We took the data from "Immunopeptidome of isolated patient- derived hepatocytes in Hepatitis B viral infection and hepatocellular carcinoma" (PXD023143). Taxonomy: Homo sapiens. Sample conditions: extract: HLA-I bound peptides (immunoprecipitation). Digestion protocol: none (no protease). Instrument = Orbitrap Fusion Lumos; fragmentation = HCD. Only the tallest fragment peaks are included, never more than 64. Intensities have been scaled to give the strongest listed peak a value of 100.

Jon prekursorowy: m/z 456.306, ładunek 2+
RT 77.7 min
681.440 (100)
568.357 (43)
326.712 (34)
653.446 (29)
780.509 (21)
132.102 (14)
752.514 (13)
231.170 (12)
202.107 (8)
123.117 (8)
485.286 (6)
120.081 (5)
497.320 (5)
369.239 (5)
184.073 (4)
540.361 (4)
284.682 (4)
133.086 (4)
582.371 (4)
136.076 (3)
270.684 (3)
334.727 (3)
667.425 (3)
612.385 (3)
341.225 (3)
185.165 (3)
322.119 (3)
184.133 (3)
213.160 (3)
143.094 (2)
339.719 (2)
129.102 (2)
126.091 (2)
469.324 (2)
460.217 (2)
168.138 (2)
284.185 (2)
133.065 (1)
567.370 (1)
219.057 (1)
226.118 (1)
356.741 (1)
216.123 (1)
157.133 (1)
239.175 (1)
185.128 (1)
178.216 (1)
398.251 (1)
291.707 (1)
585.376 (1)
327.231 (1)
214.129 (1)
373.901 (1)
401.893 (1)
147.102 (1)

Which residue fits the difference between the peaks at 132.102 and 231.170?
The gap is 99.068, which matches valine (V), residue mass 99.068.

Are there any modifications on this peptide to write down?
None to report.

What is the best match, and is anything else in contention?
#1 GRALVALVL, near certain

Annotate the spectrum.
132.102: y(1) | 231.170: y(2) | 214.129: b(2) | 398.251: b(4) | 497.320: b(5) | 568.357: b(6) | 284.682: b(6)++ | 681.440: b(7) | 341.225: b(7)++ | 780.509: b(8) | 213.160: y(2)-H2O | 469.324: a(5) | 540.361: a(6) | 653.446: a(7) | 752.514: a(8) | 157.133: internal AL-CO | 185.128: internal AL

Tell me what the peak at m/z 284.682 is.
The ion at m/z 284.682 is b(6)++, corresponding to the first 6 residues (GRALVA), charge 2+.